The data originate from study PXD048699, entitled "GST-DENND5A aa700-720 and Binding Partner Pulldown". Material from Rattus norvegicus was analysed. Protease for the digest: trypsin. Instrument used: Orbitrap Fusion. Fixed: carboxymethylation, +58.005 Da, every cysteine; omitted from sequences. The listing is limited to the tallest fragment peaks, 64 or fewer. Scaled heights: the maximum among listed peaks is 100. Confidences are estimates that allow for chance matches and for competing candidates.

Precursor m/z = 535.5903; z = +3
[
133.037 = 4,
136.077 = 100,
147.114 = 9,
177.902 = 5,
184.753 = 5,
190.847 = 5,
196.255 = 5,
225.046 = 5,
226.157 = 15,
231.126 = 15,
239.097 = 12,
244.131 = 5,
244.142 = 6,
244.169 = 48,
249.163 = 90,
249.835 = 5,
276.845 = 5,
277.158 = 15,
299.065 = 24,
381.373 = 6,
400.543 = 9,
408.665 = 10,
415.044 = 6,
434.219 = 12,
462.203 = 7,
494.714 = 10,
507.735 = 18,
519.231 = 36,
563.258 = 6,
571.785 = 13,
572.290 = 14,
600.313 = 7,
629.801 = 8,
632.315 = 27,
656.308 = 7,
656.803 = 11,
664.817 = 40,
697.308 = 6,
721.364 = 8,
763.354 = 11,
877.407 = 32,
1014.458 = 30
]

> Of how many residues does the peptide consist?
14 amino acid residues.

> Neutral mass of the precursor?
With 1.00728 as the proton mass, (m/z − 1.00728) × 3 = 1603.749 Da.

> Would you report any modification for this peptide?
No modifications to list.

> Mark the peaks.
147.114  y1 +K
244.169  y2 +P
462.203  y4 +GC
519.231  y5 +G
632.315  y6 +L
763.354  y7 +M
877.407  y8 +N
1014.458  y9 +H
507.735  y9 2+
571.785  y10 2+ +K
664.817  y12 2+ +AD
721.364  y13 2+ +I
277.158  b2 +YI
572.290  b10 2+
226.157  y2-H2O
563.258  y10-NH3 2+
656.308  y12-NH3 2+
249.163  a2
244.131  int DK
136.077  imm Y

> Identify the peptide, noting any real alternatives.
YIADKHNMLGGCPK
How sure: 0.99

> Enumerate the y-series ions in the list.
y1, y2, y4, y5, y6, y7, y8, y9, y10, y12 and y13.

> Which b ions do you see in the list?
b2 and b10.

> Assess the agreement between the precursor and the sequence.
The calculated value is m/z 535.5902, and the resulting error is +0.2 ppm.

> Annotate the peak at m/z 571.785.
Peak m/z 571.785 -> y10 2+: the last 10 residues (KHNMLGGCPK), charge 2+.